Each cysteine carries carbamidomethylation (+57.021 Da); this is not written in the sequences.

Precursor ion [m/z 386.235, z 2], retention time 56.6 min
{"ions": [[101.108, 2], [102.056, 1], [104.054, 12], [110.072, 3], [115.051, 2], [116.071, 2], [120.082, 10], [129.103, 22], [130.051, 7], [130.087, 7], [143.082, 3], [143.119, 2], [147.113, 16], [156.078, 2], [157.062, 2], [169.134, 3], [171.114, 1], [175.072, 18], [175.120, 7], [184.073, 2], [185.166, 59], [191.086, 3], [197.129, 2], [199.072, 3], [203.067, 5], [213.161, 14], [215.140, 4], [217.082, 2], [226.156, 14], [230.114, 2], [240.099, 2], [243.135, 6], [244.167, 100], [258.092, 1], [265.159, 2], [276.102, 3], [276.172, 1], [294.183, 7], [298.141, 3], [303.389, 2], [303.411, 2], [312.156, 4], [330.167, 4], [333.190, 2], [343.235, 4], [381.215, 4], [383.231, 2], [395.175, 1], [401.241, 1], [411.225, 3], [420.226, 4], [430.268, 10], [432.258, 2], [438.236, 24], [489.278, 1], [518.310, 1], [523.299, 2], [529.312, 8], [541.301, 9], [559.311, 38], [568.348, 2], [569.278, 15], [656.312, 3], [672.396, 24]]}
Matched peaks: 101.108 = imm(K), 102.056 = imm(E), 129.103 = y1-H2O+, 130.087 = y1-NH3+, 147.113 = y1+, 169.134 = int(VP-CO), 185.166 = a2+, 197.129 = int(VP), 199.072 = int(ES-H2O), 213.161 = b2+, 215.140 = int(LE-CO), 217.082 = int(ES), 226.156 = y2-H2O+, 243.135 = int(LE), 244.167 = y2+, 312.156 = int(LES-H2O), 330.167 = int(LES), 343.235 = y3+, 411.225 = b4-H2O+, 430.268 = y4+, 541.301 = y5-H2O+, 559.311 = y5+, 672.396 = y6+
Best candidate: VLESVPK
Chance of being right: 0.99
Molecular formula: C35H62N8O11; Monoisotopic mass: 770.4538 Da; Intensity explained: 66%; Cleavages seen: 6 of 6; Precursor neutral mass: 770.455 Da; Cleavage: one end was not made by the enzyme; Residues the ladder does not order: none

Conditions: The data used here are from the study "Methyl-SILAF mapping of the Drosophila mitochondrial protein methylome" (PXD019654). The sample derives from Drosophila melanogaster. Digestion was done with trypsin. How were the ions fragmented? By HCD.